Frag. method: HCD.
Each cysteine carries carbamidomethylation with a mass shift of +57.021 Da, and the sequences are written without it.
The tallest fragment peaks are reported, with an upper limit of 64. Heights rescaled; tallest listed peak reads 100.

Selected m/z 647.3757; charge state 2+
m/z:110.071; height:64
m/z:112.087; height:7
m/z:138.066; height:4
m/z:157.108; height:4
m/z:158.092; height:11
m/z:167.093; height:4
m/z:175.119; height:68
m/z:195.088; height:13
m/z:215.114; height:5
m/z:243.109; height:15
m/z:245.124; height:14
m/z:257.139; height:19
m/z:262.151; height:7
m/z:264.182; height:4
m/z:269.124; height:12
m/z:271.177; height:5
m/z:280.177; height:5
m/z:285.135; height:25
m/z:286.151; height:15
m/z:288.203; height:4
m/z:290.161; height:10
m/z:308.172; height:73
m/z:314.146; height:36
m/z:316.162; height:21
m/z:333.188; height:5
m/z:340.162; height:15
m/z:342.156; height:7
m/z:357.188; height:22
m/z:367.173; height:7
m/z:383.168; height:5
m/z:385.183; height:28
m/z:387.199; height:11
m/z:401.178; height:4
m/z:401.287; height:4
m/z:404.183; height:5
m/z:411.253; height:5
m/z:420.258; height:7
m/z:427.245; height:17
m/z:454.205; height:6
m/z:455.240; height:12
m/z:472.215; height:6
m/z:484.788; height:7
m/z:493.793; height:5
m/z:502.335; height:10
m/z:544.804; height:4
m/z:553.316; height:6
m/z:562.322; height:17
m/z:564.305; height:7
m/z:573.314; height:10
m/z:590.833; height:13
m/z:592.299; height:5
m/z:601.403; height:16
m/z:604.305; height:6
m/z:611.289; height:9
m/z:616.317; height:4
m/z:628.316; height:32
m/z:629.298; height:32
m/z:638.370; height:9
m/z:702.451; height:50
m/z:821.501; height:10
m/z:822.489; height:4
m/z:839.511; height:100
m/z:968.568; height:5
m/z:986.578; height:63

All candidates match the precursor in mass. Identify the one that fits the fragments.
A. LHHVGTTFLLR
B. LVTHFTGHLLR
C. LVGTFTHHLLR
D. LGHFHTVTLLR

Choose D, LGHFHTVTLLR. Matching the b and y ions to the spectrum gives 4 for A, 4 for B, 4 for C and 15 for D.

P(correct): 99%
Peak assignments:
110.071 → imm. H
112.087 → imm. R-NH3
157.108 → y1-H2O
158.092 → y1-NH3
167.093 → int GH-CO
175.119 → y1
195.088 → int GH
257.139 → int HF-CO
271.177 → y2-NH3
280.177 → a3
285.135 → int HF
288.203 → y2
290.161 → b3-H2O
308.172 → b3
342.156 → int GHF
401.287 → y3
411.253 → y7-H2O^2+
420.258 → y7^2+
427.245 → a4
455.240 → b4
484.788 → y8-H2O^2+
493.793 → y8^2+
502.335 → y4
553.316 → y9-H2O^2+
562.322 → y9^2+
564.305 → a5
590.833 → y10^2+
592.299 → b5
601.403 → y5
638.370 → p-H2O^2+
702.451 → y6
821.501 → y7-H2O
822.489 → y7-NH3
839.511 → y7
968.568 → y8-H2O
986.578 → y8